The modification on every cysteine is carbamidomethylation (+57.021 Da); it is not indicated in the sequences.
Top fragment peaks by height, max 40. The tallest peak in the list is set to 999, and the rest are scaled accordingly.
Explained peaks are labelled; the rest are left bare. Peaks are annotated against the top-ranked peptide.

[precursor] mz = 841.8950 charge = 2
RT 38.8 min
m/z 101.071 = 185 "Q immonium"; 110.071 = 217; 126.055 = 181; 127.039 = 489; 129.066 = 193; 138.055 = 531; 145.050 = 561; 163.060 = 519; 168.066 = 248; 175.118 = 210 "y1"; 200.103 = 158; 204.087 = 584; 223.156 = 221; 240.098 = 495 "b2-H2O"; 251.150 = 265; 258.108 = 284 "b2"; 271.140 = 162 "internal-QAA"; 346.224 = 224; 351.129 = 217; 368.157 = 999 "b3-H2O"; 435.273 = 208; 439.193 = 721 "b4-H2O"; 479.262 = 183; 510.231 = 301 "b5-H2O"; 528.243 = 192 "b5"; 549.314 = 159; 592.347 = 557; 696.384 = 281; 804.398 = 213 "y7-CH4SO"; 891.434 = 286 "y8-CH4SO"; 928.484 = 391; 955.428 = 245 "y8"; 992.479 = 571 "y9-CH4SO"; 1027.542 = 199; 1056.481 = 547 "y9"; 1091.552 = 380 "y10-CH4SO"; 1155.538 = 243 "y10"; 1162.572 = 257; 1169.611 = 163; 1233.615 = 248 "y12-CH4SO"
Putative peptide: EQQAAVTSSIM[Oxidation]QAM[Oxidation]R (probable, 90%)
PTMs: oxidation on M11 and oxidation on M14; Molecular formula: C66H115N21O26S2; Error: -0.5 ppm; Explained intensity: 47%; Organism: Homo sapiens; Neutral mass: 1681.775 Da; Order not fixed by the main ion series: E1-Q2, Q3-A5, S8-M14

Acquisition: The origin of the sample is Homo sapiens. Experimental condition: strain: VCaP; material: prostate cancer cell line. The protease used was trypsin. Precursors were fragmented using HCD; instrument: Q Exactive Plus.